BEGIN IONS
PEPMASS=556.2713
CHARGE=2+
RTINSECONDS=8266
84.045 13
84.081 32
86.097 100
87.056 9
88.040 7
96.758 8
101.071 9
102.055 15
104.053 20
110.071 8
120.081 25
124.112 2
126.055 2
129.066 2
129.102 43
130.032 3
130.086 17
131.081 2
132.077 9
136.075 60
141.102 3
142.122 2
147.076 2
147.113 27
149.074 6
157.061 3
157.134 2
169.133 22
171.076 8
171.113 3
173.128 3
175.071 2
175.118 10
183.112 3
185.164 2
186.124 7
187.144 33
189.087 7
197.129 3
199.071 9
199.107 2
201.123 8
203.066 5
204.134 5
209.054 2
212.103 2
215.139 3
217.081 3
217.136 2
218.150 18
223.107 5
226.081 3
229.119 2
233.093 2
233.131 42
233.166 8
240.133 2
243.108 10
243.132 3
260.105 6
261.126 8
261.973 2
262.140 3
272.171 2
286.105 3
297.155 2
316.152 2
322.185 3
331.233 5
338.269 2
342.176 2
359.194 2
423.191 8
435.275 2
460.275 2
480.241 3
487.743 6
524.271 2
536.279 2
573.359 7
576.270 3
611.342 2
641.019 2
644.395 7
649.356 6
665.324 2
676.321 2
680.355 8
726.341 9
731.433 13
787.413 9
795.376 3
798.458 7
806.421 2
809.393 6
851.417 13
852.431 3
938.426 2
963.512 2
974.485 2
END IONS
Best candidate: M[Oxidation]ISDLIM[Oxidation]EK
Confidence in the match: 0.98
Error: -1.8 ppm
Explained intensity: 44%
Bonds covered: 5 of 8
Measured neutral mass: 1110.528 Da
What each peak is: E-H2O immonium = 84.045; K-NH3 immonium = 84.081; L/I immonium = 86.097; D immonium = 88.040; E immonium = 102.055; M immonium = 104.053; y1-H2O = 129.102; y1-NH3 = 130.086; y1 = 147.113; b2-CH4SO = 197.129; a2 = 233.131; b2 = 261.126; int(ISD) = 316.152; y3-CH4SO = 359.194; y3 = 423.191; precursor-CH4SO^2 = 524.271; y4 = 536.279; b5 = 576.270; y5 = 649.356; y7-CH4SO = 787.413; y7 = 851.417

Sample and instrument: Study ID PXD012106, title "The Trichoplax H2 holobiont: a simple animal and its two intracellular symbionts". The sample derives from Trichoplax sp. H2. The sample: material: whole animals. Protein digestion was performed with trypsin. Acquired on Q Exactive with HCD.